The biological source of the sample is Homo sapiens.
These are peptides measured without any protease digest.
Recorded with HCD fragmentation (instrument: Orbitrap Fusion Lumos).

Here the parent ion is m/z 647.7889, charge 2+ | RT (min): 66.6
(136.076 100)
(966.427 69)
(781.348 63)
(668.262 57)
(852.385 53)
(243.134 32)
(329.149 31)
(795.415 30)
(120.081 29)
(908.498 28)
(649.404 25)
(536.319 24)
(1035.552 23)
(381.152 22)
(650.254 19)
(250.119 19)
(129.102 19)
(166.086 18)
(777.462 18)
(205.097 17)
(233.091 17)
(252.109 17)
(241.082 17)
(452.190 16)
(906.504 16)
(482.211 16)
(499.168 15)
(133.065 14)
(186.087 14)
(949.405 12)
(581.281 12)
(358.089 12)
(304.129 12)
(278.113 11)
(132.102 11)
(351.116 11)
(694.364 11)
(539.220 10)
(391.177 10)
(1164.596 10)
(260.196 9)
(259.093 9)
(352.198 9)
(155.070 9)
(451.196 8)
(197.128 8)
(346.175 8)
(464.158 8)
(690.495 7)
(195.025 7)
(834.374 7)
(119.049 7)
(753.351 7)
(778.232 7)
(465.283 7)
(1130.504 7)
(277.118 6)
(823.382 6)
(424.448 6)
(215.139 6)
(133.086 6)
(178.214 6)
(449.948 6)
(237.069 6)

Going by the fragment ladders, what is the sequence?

With a charge of 2+, the precursor at m/z 647.7889 amounts to 1293.563 Da as a neutral molecule.

The b-ion series, read from the N-terminus, with a start of 1.007 (one proton):
b2 252.109: +251.102 = a gap (could be H + N, in either order)
b3 381.152: +129.043 = E
b4 452.190: +71.038 = A
b5 539.220: +87.030 = S
b6 668.262: +129.042 = E
b7 781.348: +113.086 = L/I
b8 852.385: +71.037 = A
b9 966.427: +114.042 = N
Gap from the last b ion to MH+ - H2O: 310.13 = a gap (could be F + Y, in either order)

What the steps support is {251.102}EASELAN{310.13}; they leave the rest open. Leu and Ile weigh the same, so both are written L.

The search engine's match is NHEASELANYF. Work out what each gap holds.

251.102: NH, 251.102 by calculation
310.13: YF, 310.132 by calculation
Peptide mass: 1293.563 Da (calculated).

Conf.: 0.99
Peak assignments:
ion	m/z
y1	166.09
y2	329.15
b2	252.11
b3	381.15
b4	452.19
b5	539.22
b6	668.26
b7	781.35
b7++	391.18
b8	852.39
b9	966.43
b6-H2O	650.25
b8-H2O	834.37
b9-NH3	949.41
a7	753.35
internal-AN	186.09
internal-EL-CO	215.14
internal-EL	243.13
internal-NY-CO	250.12
internal-NY	278.11
Imm-F	120.08
Imm-Y	136.08